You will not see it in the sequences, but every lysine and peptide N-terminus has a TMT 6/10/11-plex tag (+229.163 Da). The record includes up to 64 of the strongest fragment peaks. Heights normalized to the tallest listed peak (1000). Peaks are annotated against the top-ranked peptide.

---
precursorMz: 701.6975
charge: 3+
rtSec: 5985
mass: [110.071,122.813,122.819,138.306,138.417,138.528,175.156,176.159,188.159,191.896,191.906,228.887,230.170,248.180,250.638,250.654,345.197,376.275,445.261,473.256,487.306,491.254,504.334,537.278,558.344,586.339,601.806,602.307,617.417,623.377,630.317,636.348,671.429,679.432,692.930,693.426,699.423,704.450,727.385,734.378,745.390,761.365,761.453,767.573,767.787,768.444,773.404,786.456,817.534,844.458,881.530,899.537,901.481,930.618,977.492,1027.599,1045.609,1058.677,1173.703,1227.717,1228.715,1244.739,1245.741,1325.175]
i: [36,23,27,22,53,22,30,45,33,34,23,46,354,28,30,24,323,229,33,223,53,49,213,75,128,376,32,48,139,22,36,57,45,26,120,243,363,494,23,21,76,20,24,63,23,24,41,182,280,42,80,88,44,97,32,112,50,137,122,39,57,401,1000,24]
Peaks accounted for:
- cleaved tag, 230.17
- b5, 745.39
- y5, 537.28
- y6, 636.35
- b7, 901.48
- b6, 844.46
- y7, 773.40
- immonium H, 110.07
- y13(2+), 630.32
- y9, 977.49
- y12(2+), 601.81
- b5-18, 727.39
- b13(2+), 734.38
Suggested sequence: EVEGTVGPGAGFHVFGTGR (prob. 0.90)
Modified residues: only the fixed ones
Elemental formula: C91[13C]4H144N25[15N]O28
Monoisotopic mass: 2102.0748 Da
Error: -2.0 ppm
Intensity explained: 12%
Backbone bonds with an ion: 7 of 18
Order not fixed by the main ion series: E1-T5, P8-A10, G11-F12, F15-R19
Probably mixed in: DQLISLQK [z=2] - y1 376.28, b2 473.26, y2 504.33, b3 586.34, y3 617.42, b4 699.42, y4 704.45, b5 786.46, y5 817.53, b6 899.54, y6 930.62, b7 1027.60, y7 1058.68

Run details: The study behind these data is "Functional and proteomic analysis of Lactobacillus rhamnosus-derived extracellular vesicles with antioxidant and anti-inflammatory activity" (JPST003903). Sample: Lacticaseibacillus rhamnosus. Conditions of this sample: strain: BS-Pro-8 (KCTC 15876BP); material: bacterial vesicles (extracellular vesicles and cell-derived vesicles, pooled); method: TMT 6-plex, nano-LC C18, Orbitrap Exploris 480; tmt channels: extracellular vesicles and cell-derived vesicles. Protein cleavage by trypsin. MS2 fragmentation method: HCD.